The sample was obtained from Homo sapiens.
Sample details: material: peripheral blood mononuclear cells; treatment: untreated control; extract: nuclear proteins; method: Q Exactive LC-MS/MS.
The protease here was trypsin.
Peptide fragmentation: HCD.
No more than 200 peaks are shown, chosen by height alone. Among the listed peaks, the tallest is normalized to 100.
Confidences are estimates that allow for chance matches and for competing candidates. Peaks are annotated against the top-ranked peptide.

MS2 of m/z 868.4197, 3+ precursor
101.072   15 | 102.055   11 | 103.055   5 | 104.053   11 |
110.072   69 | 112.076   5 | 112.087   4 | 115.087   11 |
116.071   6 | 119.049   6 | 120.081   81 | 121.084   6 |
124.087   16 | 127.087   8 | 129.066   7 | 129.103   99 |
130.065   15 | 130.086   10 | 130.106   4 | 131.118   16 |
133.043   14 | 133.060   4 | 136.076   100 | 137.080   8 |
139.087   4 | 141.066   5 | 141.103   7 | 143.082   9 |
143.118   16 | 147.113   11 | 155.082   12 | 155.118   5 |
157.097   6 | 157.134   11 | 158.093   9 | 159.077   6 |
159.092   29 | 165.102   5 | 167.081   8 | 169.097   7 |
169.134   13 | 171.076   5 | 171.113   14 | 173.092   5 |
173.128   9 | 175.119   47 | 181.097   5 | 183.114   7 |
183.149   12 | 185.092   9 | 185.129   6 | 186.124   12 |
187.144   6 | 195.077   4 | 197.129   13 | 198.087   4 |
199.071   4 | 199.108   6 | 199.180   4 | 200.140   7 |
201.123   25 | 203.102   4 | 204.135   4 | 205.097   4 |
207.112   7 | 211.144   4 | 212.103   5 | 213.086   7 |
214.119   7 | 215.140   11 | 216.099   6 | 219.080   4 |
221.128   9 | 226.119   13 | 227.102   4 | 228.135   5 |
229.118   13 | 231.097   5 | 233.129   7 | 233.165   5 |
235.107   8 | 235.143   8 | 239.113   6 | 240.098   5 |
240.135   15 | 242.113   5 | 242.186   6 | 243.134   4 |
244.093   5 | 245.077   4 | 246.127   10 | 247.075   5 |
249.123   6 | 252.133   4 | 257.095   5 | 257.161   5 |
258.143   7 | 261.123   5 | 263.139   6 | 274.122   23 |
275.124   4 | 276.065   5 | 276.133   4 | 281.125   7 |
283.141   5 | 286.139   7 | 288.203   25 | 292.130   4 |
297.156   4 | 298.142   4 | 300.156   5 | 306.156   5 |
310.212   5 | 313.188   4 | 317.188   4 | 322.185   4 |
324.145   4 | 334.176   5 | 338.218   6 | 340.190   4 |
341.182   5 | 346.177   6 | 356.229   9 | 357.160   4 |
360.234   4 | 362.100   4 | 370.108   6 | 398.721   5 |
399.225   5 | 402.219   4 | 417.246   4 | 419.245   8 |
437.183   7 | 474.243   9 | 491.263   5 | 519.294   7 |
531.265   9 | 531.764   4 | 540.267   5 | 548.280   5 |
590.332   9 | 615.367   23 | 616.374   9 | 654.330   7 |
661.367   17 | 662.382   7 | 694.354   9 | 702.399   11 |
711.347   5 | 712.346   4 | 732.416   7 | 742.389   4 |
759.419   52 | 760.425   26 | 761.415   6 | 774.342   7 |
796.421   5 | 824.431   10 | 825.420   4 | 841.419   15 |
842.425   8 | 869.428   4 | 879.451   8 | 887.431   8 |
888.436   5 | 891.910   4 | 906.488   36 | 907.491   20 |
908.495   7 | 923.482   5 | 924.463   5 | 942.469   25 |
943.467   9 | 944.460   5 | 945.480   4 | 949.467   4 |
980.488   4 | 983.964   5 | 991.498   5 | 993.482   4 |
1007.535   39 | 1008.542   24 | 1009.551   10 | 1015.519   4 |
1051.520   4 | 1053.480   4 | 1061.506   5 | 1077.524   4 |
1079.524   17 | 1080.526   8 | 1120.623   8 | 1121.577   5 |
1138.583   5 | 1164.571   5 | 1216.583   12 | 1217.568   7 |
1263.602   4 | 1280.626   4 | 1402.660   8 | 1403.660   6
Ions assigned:
y1	175.12
y2	306.16
y3	419.25
y5	615.37
y6	702.40
y7	759.42
y8	906.49
y9	1007.54
y10	1120.62
b2	129.07
b3	257.16
b4	356.23
b5	519.29
b6	590.33
b7	661.37
b11	1077.52
y1-NH3	158.09
y3-NH3	402.22
y7-NH3	742.39
b3-NH3	240.14
b4-H2O	338.22
b7-H2O++	322.19
a2	101.07
internal AAA	214.12
internal GSP	242.11
internal FGS	292.13
internal PVL	310.21
internal VYA	334.18
internal GSPV	341.18
internal DMD	362.10
immonium E	102.06
immonium M	104.05
immonium R-NH3	112.09
immonium F	120.08
immonium C(cam)	133.04
immonium Y	136.08
immonium F M+1	121.08
immonium Y M+1	137.08
y5 M+1	616.37
y7 M+1	760.43
y8 M+1	907.49
y8 M+2	908.50
y9 M+1	1008.54
y9 M+2	1009.55
Peptide call: AGKVYAAATEDMDC[+57.0215]LTFGSPVLMR, 99%
Modified residues: carbamidomethylation on C14; Calculated mass: 2602.2230 Da; Mass error: +5.5 ppm; Backbone bonds with an ion: 16 of 23; Species: Homo sapiens; Neutral mass: 2602.237 Da